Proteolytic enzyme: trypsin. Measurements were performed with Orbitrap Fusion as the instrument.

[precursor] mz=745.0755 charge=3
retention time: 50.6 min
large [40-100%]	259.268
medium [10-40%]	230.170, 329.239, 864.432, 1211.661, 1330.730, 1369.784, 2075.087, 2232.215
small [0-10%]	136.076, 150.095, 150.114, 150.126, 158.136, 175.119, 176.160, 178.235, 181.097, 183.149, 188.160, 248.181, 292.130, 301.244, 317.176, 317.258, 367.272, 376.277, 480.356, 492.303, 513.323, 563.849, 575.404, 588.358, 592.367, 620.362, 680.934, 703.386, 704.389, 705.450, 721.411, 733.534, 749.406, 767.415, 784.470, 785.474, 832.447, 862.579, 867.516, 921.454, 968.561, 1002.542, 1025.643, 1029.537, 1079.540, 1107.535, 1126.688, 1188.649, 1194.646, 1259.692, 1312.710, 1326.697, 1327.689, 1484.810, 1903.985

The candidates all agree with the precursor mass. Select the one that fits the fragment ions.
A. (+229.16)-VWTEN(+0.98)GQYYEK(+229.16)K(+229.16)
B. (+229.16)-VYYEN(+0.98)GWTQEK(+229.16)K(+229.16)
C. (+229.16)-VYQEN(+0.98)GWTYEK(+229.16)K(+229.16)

C fits best. Looking at matched b and y ions, we get 7 for A, 6 for B and 17 for C.

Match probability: 99%
Fragment ions: 136.076: imm Y | 230.170: tag ion | 301.244: a1 | 329.239: b1 | 367.272: y2++ | 376.277: y1 | 492.303: b2 | 513.323: y4++ | 563.849: y5++ | 592.367: a3 | 620.362: b3 | 721.411: a4 | 733.534: y2 | 749.406: b4 | 862.579: y3 | 864.432: b5 | 921.454: b6 | 1025.643: y4 | 1079.540: a7 | 1107.535: b7 | 1126.688: y5 | 1369.784: y7 | 1484.810: y8